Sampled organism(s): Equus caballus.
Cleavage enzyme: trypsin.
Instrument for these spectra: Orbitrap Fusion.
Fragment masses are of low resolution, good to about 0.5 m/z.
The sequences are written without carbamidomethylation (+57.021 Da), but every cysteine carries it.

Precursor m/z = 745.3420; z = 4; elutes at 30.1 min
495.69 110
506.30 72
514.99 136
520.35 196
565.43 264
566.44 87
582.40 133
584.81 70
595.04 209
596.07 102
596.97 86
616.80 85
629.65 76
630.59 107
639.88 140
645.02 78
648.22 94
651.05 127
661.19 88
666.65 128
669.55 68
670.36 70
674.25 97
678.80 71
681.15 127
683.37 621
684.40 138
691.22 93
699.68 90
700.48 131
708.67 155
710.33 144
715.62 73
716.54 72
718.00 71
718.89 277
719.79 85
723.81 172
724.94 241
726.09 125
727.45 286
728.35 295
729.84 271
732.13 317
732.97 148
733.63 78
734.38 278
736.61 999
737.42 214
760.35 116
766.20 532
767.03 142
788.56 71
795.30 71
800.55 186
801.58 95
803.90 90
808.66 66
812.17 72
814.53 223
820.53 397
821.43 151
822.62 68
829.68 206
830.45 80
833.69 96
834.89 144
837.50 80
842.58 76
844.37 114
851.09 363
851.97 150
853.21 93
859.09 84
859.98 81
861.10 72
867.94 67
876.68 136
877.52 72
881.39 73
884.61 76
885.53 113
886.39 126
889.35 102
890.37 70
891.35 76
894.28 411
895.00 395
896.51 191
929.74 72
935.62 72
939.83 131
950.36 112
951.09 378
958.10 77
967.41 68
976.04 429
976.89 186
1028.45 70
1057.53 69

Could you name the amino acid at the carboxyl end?
Arginine (R)

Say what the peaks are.
| m/z | ion |
|---|---|
| 514.99 | b8^2 |
| 520.35 | b4 |
| 683.37 | b5 |
| 684.40 | b5 M+1 |
| 766.20 | y19^3 |
| 800.55 | y13^2 |
| 820.53 | y20^3 |
| 837.50 | y6 |
| 851.09 | y14^2 |
| 881.39 | b7 |
| 894.28 | y15^2 |
| 950.36 | y7 |
| 976.04 | y16^2 |
| 1028.45 | b8 |

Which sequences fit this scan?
{"YKVEYPTM[Oxidation]YSTDPENGHLFNCIQR": "99%"}

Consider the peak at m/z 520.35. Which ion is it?
m/z 520.35 corresponds to b4, i.e. the first 4 residues (YKVE), charge 1+.

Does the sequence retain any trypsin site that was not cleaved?
Missed cleavage count: 1; located after K2.

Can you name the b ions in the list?
b4, b5, b7 and b8.